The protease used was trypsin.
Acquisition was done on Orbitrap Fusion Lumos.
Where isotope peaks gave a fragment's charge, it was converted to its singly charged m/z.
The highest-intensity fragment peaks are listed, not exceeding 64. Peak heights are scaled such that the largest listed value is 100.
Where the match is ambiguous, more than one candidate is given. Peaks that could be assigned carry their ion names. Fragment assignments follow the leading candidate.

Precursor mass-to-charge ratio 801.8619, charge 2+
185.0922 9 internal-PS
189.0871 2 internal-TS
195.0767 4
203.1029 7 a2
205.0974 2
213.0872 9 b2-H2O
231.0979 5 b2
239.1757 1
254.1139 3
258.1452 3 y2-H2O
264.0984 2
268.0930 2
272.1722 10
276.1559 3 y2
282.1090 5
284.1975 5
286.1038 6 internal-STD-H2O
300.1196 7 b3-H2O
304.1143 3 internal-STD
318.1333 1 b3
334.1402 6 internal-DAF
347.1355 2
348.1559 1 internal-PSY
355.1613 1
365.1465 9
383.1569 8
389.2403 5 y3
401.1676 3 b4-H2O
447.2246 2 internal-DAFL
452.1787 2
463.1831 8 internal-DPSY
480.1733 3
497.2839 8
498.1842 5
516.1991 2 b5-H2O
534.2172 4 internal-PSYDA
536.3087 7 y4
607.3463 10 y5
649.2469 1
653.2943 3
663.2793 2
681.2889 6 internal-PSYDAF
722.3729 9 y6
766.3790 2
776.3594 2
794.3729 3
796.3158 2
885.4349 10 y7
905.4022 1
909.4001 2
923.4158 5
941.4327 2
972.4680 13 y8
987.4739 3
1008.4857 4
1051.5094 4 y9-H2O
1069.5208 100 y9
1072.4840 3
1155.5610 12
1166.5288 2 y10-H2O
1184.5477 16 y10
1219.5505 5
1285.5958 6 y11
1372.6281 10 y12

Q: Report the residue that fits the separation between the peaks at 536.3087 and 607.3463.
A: Observed difference: 71.0376. Matching residue: alanine (A). Residue mass: 71.0371.

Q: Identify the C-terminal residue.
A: K, lysine.

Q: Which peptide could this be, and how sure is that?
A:
  ETSTDPSYDAFLEK [0.99]